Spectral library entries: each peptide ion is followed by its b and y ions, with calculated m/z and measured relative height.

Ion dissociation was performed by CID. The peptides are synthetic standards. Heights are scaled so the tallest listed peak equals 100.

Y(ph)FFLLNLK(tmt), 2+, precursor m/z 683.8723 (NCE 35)
358.747(3)(y4++) 376.276(89)(y1) 391.105(14)(b2) 415.289(2)(y5++) 488.823(15)(y6++) 489.360(57)(y2) 538.174(40)(b3) 562.357(6)(y7++) 603.403(100)(y3) 651.258(49)(b4)
716.487(57)(y4) 764.342(58)(b5) 829.571(37)(y5) 878.385(19)(b6) 976.639(11)(y6) 991.469(32)(b7) 1123.708(2)(y7)

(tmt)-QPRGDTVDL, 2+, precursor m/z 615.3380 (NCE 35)
247.129(2)(y2) 358.229(8)(b1) 392.219(27)(b5++) 442.743(5)(b6++) 492.277(5)(b7++) 549.791(100)(b8++) 562.272(31)(y5) 783.431(1)(b5) 872.447(8)(y8) 983.547(2)(b7)

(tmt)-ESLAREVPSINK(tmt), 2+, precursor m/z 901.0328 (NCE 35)
359.213(4)(b1) 376.276(10)(y1) 446.245(4)(b2) 458.258(2)(b6++) 490.319(16)(y2) 559.329(5)(b3) 586.353(3)(y8++) 599.835(1)(b9++) 603.403(5)(y3) 621.872(2)(y9++)
630.366(7)(b4) 656.377(3)(b10++) 678.414(4)(y10++) 690.435(5)(y4) 713.399(9)(b11++) 721.930(100)(y11++) 786.467(15)(b5) 787.488(67)(y5) 886.556(25)(y6) 915.510(16)(b6)
1014.578(31)(b7) 1015.599(21)(y7) 1111.631(1)(b8) 1171.700(3)(y8) 1198.663(5)(b9) 1242.737(3)(y9) 1311.747(12)(b10) 1355.821(1)(y10) 1425.790(13)(b11) 1442.853(7)(y11)

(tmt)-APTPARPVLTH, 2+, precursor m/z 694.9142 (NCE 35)
257.124(4)(y2) 301.207(40)(b1) 370.208(2)(y3) 398.260(2)(b2) 412.253(4)(b6++) 445.764(3)(y8++) 469.277(1)(y4) 496.288(2)(y9++) 499.308(7)(b3) 510.314(3)(b8++)
544.814(8)(y10++) 566.330(16)(y5) 566.856(9)(b9++) 596.361(8)(b4) 617.379(30)(b10++) 667.398(6)(b5) 722.431(2)(y6) 823.499(10)(b6) 890.521(14)(y8) 991.568(2)(y9)
1019.620(3)(b8) 1088.621(100)(y10) 1132.704(6)(b9) 1233.752(20)(b10)

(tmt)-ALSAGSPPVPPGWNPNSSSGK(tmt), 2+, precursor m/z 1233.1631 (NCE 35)
376.276(1)(y1) 414.291(3)(b2) 501.323(5)(b3) 520.329(2)(y3) 572.361(6)(b4) 607.361(1)(y4) 629.382(8)(b5) 694.393(1)(y5) 716.414(44)(b6) 728.873(9)(y12++)
808.436(1)(y6) 875.460(25)(y15++) 905.489(15)(y7) 910.520(2)(b8) 1009.588(66)(b9) 1019.532(8)(y8) 1106.641(1)(b10) 1205.611(3)(y9) 1262.633(7)(y10) 1359.685(6)(y11)
1446.794(4)(b13) 1456.738(100)(y12) 1555.807(1)(y13) 1560.837(8)(b14) 1652.859(4)(y14) 1749.912(32)(y15) 1836.944(2)(y16) 1893.966(3)(y17)

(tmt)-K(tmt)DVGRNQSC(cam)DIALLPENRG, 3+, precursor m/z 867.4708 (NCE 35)
286.643(2)(y5++) 343.185(2)(y6++) 346.183(13)(y3) 351.731(8)(b2++) 399.727(3)(y7++) 401.265(2)(b3++) 429.776(1)(b4++) 475.226(2)(y4) 491.788(1)(y9++) 507.827(3)(b5++)
549.301(2)(y10++) 564.848(3)(b6++) 572.279(17)(y5) 587.428(10)(b1) 629.316(6)(y11++) 672.832(6)(y12++) 685.363(12)(y6) 702.455(72)(b2) 736.862(10)(y13++) 752.409(7)(b9++)
793.883(13)(y14++) 798.447(19)(y7) 801.523(34)(b3) 809.922(77)(b10++) 869.484(2)(y8) 871.934(2)(y15++) 900.445(6)(y16++) 901.983(17)(b12++) 949.979(100)(y17++) 958.525(39)(b13++)
982.568(52)(y9) 1007.492(6)(y18++) 1014.646(2)(b5) 1015.067(30)(b14++) 1063.593(2)(b15++) 1097.595(6)(y10) 1128.689(18)(b6) 1257.626(2)(y11) 1344.658(2)(y12) 1503.810(1)(b9)
1586.759(2)(y14)

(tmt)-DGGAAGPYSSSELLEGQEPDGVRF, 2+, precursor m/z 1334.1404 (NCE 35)
402.219(2)(b2) 459.240(12)(b3) 478.277(85)(y4) 530.277(26)(b4) 601.314(28)(b5) 658.336(23)(b6) 690.357(51)(y6) 755.389(4)(b7) 819.400(9)(y7) 918.452(23)(b8)
947.458(6)(y8) 1004.480(100)(y9) 1005.484(41)(b9) 1092.516(12)(b10) 1133.522(35)(y10) 1162.046(7)(y23++) 1179.548(7)(b11) 1246.606(29)(y11) 1251.601(35)(b23++) 1308.591(37)(b12)
1359.690(33)(y12) 1421.675(36)(b13) 1488.733(7)(y13) 1534.759(41)(b14) 1575.765(17)(y14) 1662.797(24)(y15) 1663.801(77)(b15) 1720.823(6)(b16) 1749.829(21)(y16) 1848.881(14)(b17)
1912.892(2)(y17) 1977.924(39)(b18)

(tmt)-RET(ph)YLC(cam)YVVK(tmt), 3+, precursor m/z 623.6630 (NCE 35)
188.642(2)(y1++) 258.161(2)(b2++) 348.668(6)(b3++) 376.276(30)(y1) 386.271(1)(b1) 430.199(5)(b4++) 449.257(3)(y5++) 475.344(56)(y2) 486.741(31)(b5++) 505.799(1)(y6++)
515.314(2)(b2) 566.757(29)(b6++) 574.413(100)(y3) 587.331(6)(y7++) 648.288(40)(b7++) 696.328(3)(b3) 697.823(57)(b8++) 737.476(36)(y4) 747.357(21)(b9++) 859.391(2)(b4)
897.507(27)(y5) 972.475(3)(b5) 1010.591(8)(y6) 1173.654(5)(y7)

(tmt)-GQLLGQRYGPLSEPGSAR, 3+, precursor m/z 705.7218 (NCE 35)
287.192(2)(b1) 415.250(7)(b2) 457.241(2)(y9++) 487.262(63)(y5) 491.803(10)(b7++) 528.334(11)(b3) 573.335(4)(b8++) 601.846(8)(b9++) 616.305(4)(y6) 641.418(19)(b4)
645.333(3)(y12++) 650.372(4)(b10++) 698.440(3)(b5) 737.873(7)(y14++) 750.430(12)(b12++) 794.416(7)(y15++) 814.952(100)(b13++) 816.421(20)(y8) 826.498(6)(b6) 850.958(7)(y16++)
863.478(1)(b14++) 891.989(8)(b15++) 913.474(10)(y9) 914.987(5)(y17++) 935.505(11)(b16++) 970.495(24)(y10) 982.600(1)(b7) 1133.559(9)(y11) 1474.740(1)(y14)

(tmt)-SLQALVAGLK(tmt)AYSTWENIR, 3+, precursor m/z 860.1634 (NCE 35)
288.203(3)(y2) 317.202(4)(b1) 359.188(3)(y5++) 402.246(11)(y3) 430.286(7)(b2) 453.227(1)(y7++) 531.289(4)(y4) 534.759(3)(y8++) 558.345(11)(b3) 570.278(1)(y9++)
629.382(20)(b4) 717.368(5)(y5) 720.471(28)(b10++) 742.466(27)(b5) 748.907(18)(y10++) 755.990(31)(b11++) 805.449(23)(y11++) 818.416(22)(y6) 833.959(28)(y12++) 837.521(100)(b12++)
841.534(84)(b6) 869.478(15)(y13++) 881.037(7)(b13++) 905.448(16)(y7) 912.572(9)(b7) 919.012(15)(y14++) 931.561(8)(b14++) 969.593(7)(b8) 975.554(16)(y15++) 1011.073(18)(y16++)
1024.601(4)(b15++) 1068.511(15)(y8) 1075.102(20)(y17++) 1082.677(9)(b9) 1089.122(28)(b16++) 1131.644(22)(y18++) 1139.548(18)(y9) 1146.144(24)(b17++) 1202.686(24)(b18++) 1439.935(3)(b10)
1496.806(5)(y10) 1510.972(1)(b11) 1666.911(3)(y12) 1674.035(1)(b12) 1737.948(4)(y13) 1837.017(1)(y14)